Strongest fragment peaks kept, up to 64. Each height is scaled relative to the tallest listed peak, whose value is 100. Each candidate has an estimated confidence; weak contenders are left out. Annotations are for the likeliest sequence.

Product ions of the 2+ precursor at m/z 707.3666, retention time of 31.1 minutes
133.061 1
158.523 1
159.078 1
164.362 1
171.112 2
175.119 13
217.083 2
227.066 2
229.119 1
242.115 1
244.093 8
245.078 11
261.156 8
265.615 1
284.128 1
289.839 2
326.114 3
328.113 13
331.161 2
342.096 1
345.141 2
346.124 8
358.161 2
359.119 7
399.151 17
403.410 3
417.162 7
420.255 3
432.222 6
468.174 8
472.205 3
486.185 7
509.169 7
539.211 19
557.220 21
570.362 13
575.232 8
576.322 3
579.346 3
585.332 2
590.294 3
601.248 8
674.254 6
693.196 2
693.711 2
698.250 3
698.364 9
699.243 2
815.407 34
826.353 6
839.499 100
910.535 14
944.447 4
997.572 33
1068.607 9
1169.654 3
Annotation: y(2) (261.16), y(5) (570.36), y(8) (839.50), y(8)²⁺ (420.26), y(9) (910.54), y(10) (997.57), y(11) (1068.61), y(12) (1169.65), y(12)²⁺ (585.33), b(2) (245.08), b(3) (346.12), b(4) (417.16), b(6) (575.23), y(12)-H2O²⁺ (576.32), b(2)-H2O (227.07), b(3)-H2O (328.11), b(4)-H2O (399.15), b(5)-H2O (486.19), b(6)-H2O (557.22), b(9)-H2O (826.35), a(2) (217.08), prec-H2O²⁺ (698.36), int AS (159.08), int TASA (331.16)
Top candidate: DQ(deam)TASAPATPLVNK
Est. probability: 0.99
Could also be: none close
Modified residues: deamidation on Q2 | Molecular formula: C60H100N16O23 | Theoretical neutral mass: 1412.7147 Da | Precursor mass error: +2.8 ppm | Matched intensity: 65% | Precursor neutral mass: 1412.719 Da

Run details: Species sampled: Homo sapiens. Protein digestion was performed with trypsin. Peptide fragmentation: HCD.